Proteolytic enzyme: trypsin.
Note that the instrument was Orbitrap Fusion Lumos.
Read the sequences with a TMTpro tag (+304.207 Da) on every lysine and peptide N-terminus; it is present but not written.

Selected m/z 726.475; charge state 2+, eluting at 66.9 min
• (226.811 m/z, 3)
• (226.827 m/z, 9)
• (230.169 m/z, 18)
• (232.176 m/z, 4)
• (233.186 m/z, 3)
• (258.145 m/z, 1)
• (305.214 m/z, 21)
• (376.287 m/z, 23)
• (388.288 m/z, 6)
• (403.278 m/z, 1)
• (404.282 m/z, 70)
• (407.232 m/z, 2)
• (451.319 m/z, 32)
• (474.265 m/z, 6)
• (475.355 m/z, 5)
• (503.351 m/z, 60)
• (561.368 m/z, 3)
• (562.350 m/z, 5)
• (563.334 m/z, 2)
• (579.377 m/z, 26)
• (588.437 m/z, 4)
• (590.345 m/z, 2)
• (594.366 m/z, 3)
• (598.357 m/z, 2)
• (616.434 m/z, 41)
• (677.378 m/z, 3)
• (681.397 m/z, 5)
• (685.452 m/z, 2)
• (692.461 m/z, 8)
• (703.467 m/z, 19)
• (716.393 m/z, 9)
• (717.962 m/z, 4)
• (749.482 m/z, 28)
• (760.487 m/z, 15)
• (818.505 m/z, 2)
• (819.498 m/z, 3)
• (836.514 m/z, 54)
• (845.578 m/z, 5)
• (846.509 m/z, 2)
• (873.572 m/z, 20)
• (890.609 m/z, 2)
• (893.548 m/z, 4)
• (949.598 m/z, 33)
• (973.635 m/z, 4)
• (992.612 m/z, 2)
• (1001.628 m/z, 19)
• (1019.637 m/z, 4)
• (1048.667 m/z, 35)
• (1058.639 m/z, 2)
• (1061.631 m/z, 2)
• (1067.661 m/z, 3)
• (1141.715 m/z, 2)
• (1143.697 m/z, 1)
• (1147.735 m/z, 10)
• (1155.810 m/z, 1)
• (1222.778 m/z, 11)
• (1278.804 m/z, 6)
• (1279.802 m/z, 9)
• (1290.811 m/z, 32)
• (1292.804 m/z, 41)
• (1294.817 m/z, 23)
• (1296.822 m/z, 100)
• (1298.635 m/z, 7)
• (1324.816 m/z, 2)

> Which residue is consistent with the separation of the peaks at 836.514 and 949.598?
The gap equals 113.084 and corresponds to leucine or isoleucine (L/I), which has a residue mass of 113.084.

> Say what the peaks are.
451.32 [y1+], 579.38 [y2+], 692.46 [y3+], 749.48 [y4+], 836.51 [y5+], 949.60 [y6+], 1048.67 [y7+], 404.28 [b1+], 503.35 [b2+], 616.43 [b3+], 703.47 [b4+], 760.49 [b5+], 873.57 [b6+], 1001.63 [b7+], 561.37 [y2-H2O+], 562.35 [y2-NH3+], 818.51 [y5-H2O+], 685.45 [b4-H2O+], 376.29 [a1+], 475.36 [a2+], 588.44 [a3+], 845.58 [a6+], 973.64 [a7+], 717.96 [precursor-NH3++], 258.15 [int. ISG], 305.21 [intact tag]

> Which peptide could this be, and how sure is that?
1. VVISGLQK (prob. 99%)

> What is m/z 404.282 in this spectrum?
The annotation at m/z 404.282 is b1+, which stands for the first residue (V), charge 1+.

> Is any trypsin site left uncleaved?
No site was missed.